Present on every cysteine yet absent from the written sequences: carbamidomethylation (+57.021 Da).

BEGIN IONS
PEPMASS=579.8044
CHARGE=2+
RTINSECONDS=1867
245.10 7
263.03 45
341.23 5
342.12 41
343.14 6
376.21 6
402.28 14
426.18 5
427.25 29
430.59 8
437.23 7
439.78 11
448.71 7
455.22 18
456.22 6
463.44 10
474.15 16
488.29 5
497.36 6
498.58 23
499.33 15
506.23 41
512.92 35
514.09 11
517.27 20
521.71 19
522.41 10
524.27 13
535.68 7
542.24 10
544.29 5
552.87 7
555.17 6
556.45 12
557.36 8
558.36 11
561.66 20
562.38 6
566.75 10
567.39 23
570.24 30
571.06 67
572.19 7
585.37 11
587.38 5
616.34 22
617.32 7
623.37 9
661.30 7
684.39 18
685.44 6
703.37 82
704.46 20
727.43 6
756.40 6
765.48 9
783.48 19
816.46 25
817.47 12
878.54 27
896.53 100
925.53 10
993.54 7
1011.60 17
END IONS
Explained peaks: 263.03: y2, 376.21: y3, 661.30: y6, 585.37: b5, 783.48: b7, 896.53: b8, 1011.60: b9, 245.10: y2-H2O, 756.40: y7-H2O, 567.39: b5-H2O, 765.48: b7-H2O, 878.54: b8-H2O, 993.54: b9-H2O, 506.23: b9++ or y9-H2O++, 571.06: p-H2O++
Best hit: EVRLSPTIDE (prob. 99%)
Mods: none
Precursor error: +1.2 ppm
Share of listed intensity explained: 36%
Bond coverage: 5 of 9
Species: Bacillus subtilis
Peptide ends: one end was not made by the enzyme

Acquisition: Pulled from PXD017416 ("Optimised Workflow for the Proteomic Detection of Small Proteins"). The sample was prepared from Bacillus subtilis subsp. subtilis str. 168. Sample conditions: strain: 168 trp+; material: cells (intracellular proteins); extract: Lys-C digest; method: LTQ Orbitrap Elite, CID. The spectra were recorded with CID fragmentation. Fragments were measured at unit resolution, so match them within 0.5 m/z.